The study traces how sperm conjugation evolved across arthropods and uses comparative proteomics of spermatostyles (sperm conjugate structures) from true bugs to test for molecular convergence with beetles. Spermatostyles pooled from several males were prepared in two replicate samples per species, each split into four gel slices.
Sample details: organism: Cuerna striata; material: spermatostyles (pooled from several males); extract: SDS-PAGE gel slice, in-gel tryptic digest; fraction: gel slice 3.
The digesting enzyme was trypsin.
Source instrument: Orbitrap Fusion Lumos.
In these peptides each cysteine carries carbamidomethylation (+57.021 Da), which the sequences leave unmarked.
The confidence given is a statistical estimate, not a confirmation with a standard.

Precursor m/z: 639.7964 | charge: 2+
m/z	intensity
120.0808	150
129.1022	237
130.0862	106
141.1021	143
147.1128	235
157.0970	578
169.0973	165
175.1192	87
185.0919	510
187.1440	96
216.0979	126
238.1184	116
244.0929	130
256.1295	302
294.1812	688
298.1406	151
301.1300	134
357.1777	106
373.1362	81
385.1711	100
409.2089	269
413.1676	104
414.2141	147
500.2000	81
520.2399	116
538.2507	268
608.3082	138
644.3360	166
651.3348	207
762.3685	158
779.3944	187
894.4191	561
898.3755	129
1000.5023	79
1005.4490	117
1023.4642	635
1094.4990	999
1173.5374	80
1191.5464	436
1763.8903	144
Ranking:
* SPAEDQLEDFK [almost certain, 99%]
Molecular formula: C55H83N13O22; Monoisotopic mass: 1277.5776 Da; Mass error: +0.5 ppm; Neutral mass: 1277.578 Da
Identified fragments: y1 at 147.11, y2 at 294.18, y3 at 409.21, y4 at 538.25, y5 at 651.33, y6 at 779.39, y7 at 894.42, y8 at 1023.46, y9 at 1094.50, y10 at 1191.55, b2 at 185.09, b3 at 256.13, b4 at 385.17, b5 at 500.20, y1-H2O at 129.10, y1-NH3 at 130.09, y4-H2O at 520.24, y6-NH3 at 762.37, y8-H2O at 1005.45, y10-H2O at 1173.54, b3-H2O at 238.12, a2 at 157.10, a4 at 357.18, int(PA-CO) at 141.10, int(PA) at 169.10, int(DQ-CO) at 216.10, int(DQ) at 244.09, int(PAE) at 298.14, int(EDQ) at 373.14, int(PAED) at 413.17, imm F at 120.08